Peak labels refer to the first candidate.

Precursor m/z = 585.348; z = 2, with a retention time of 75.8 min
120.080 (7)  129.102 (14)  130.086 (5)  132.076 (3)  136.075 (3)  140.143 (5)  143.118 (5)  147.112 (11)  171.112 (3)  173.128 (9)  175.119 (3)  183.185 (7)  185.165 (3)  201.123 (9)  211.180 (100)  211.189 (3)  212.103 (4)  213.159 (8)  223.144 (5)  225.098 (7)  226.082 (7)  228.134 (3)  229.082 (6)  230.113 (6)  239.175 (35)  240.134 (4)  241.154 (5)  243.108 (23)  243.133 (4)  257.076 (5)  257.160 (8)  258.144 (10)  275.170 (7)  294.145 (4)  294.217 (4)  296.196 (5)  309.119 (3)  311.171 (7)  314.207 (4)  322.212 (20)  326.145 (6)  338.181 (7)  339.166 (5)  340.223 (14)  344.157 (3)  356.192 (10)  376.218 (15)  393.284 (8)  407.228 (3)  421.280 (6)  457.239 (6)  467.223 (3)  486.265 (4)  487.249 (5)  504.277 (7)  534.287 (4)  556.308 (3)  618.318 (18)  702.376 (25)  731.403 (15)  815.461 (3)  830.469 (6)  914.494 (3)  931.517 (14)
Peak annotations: {"y1 +K": 147.11, "y2 +Q": 275.17, "y3 +T": 376.22, "y4 +Q": 504.28, "y5 +N": 618.32, "y6 +I": 731.40, "y7 +V": 830.47, "y8 +T": 931.52, "b2 +[+26.0157]-VL": 239.18, "b3 +T": 340.22, "y1-H2O": 129.10, "y1-NH3": 130.09, "y2-H2O": 257.16, "y2-NH3": 258.14, "y4-H2O": 486.27, "y4-NH3": 487.25, "y7-NH3++": 407.23, "y8-NH3": 914.49, "b3-H2O": 322.21, "b4-H2O": 421.28, "a2": 211.18, "TV-CO internal": 173.13, "VI-CO internal": 185.17, "TV internal": 201.12, "QT-H2O internal": 212.10, "VI internal": 213.16, "IN internal": 228.13, "QT internal": 230.11, "NQ internal": 243.11, "LTV-H2O internal": 296.20, "LTV internal": 314.21, "NQT-H2O internal": 326.15, "NQT internal": 344.16, "INQ internal": 356.19, "INQT internal": 457.24}
Peptide candidates:
#1 [+26.0157]-VLTVINQTQK, 0.80
#2 another sequence or form, 0.20

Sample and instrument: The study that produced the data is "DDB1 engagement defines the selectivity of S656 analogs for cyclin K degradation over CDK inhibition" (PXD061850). Sample organism: Homo sapiens. enzyme=trypsin. Instrument = Q Exactive HF; fragmentation = HCD.